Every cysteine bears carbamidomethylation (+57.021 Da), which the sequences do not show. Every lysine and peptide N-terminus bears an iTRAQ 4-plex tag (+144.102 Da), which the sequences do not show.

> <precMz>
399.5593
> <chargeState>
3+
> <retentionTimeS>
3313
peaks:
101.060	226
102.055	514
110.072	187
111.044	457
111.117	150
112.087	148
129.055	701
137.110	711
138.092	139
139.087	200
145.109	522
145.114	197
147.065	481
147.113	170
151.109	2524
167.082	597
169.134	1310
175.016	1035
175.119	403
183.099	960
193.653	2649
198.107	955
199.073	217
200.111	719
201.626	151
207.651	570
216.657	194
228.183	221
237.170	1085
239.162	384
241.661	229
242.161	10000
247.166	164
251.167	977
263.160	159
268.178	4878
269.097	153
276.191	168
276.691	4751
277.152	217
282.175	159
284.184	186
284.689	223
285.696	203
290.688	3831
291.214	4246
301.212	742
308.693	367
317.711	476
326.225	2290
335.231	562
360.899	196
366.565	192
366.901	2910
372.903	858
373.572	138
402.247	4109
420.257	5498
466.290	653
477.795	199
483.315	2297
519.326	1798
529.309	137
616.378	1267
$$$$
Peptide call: RLS(ph)PVEK
Confidence: 0.99
Elemental formula: C44[13C]6H90N13[15N]2O16P | Calculated monoisotopic mass: 1195.6570 Da | Mass error: -0.7 ppm | Bonds covered: 6 of 6 | Protein: Transcription factor ETV6 (Etv6, P97360) | Protein positions: 213-219 | Measured neutral mass: 1195.656 Da | Order not fixed by the main ion series: none
Fragment assignments: 102.055 = imm. E | 112.087 = imm. R-NH3 | 145.109 = whole tag | 151.109 = b1 2+ | 201.626 = y2-H2O 2+ | 207.651 = b2 2+ | 242.161 = b3-H3PO4 2+ | 290.688 = b4-H3PO4 2+ | 291.214 = y1 | 301.212 = b1 | 308.693 = y4 2+ | 366.901 = precursor-H3PO4 3+ | 402.247 = y2-H2O | 420.257 = y2 | 483.315 = b3-H3PO4 | 519.326 = y3 | 616.378 = y4

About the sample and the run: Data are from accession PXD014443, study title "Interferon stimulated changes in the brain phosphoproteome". The sample under study is from Mus musculus. Sample details: material: primary astrocytes; extract: singly phosphorylated peptides; fraction: 2. Digestion was done with trypsin. Instrument used: Q Exactive.